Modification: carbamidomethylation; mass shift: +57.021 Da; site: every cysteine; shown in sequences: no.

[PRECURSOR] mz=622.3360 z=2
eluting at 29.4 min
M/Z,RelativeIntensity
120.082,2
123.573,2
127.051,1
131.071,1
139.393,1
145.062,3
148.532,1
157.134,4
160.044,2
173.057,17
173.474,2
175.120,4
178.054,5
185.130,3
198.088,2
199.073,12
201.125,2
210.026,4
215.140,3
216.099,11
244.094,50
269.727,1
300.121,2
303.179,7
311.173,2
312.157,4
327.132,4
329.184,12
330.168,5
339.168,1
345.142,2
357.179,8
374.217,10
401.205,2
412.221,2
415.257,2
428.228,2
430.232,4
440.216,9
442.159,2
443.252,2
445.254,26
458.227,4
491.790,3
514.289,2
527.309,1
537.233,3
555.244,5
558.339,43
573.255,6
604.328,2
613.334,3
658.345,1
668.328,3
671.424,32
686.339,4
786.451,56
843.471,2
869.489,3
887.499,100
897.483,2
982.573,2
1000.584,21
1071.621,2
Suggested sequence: N[Deamidated]GALTDIIAAGAR (prob. 99%)
Mods: deamidation on N1
Calculated monoisotopic mass: 1242.6568 Da
Intensity explained: 88%
Backbone bonds with an ion: 10 of 12
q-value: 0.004
Source protein: Aconitate hydratase A (acnA, Q1Q0V3)
Residues: 339-351
Species: Kuenenia stuttgartiensis
Order not fixed by the main ion series: N1-G2, G11-A12
Assigned peaks: 175.120: y1 +R | 303.179: y3 +GA | 374.217: y4 +A | 445.254: y5 +A | 558.339: y6 +I | 671.424: y7 +I | 786.451: y8 +D | 887.499: y9 +T | 1000.584: y10 +L | 1071.621: y11 +A | 173.057: b2 +N[Deamidated]G | 244.094: b3 +A | 357.179: b4 +L | 458.227: b5 +T | 573.255: b6 +D | 686.339: b7 +I | 428.228: y5-NH3 | 869.489: y9-H2O | 982.573: y10-H2O | 491.790: y10-H2O^2+ | 527.309: y11-H2O^2+ | 339.168: b4-H2O | 440.216: b5-H2O | 555.244: b6-H2O | 668.328: b7-H2O | 145.062: a2 | 216.099: a3 | 329.184: a4 | 430.232: a5 | 658.345: a7 | 613.334: prec-H2O^2+ | 157.134: int(AL-CO) | 185.130: int(AL) | 215.140: int(LT) | 312.157: int(LTD-H2O) | 330.168: int(LTD) | 401.205: int(ALTD) | 443.252: int(LTDI)

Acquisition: The sample derives from Candidatus Kuenenia stuttgartensis. Sample details: run type: fraction series; strain: CSTR1; material: cell extract; extract: size exclusion fraction F18 (0.5 mL); fraction: F18. Proteins were cut into peptides with trypsin. Peptides were fragmented with HCD and the spectra were recorded on Orbitrap Fusion.